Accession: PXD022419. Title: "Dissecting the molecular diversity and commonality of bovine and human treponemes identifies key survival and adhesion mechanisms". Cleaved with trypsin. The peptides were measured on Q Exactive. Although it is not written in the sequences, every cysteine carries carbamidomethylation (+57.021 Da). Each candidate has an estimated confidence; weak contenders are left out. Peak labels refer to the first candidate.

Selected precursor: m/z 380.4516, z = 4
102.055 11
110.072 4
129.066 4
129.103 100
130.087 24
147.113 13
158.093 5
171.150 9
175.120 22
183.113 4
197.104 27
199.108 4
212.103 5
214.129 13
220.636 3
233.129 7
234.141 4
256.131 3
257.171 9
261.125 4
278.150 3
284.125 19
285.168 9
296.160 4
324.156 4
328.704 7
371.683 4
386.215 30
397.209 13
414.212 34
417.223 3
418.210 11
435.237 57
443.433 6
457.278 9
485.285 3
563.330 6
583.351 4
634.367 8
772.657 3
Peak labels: 175.120 [y1], 435.237 [y3], 563.330 [y4], 634.367 [y5], 214.129 [b2], 285.168 [b3], 414.212 [b4], 158.093 [y1-17], 417.223 [y3-18], 418.210 [y3-17], 197.104 [b2-17], 257.171 [a3], 386.215 [a4], 102.055 [imm E]
Best match: GRAEVNGSNAKPYR (prob. 99%)
Modifications: none
Precursor mass error: +4.9 ppm
Share of listed intensity explained: 48%
Bond coverage: 7 of 13
Protein: Large ribosomal subunit protein uL4 (rplD, A0A0B7H216)
Position in protein: 52-65
Neutral mass: 1517.777 Da
Residues whose order the peaks leave open: G1-R2, V5-N9, P12-Y13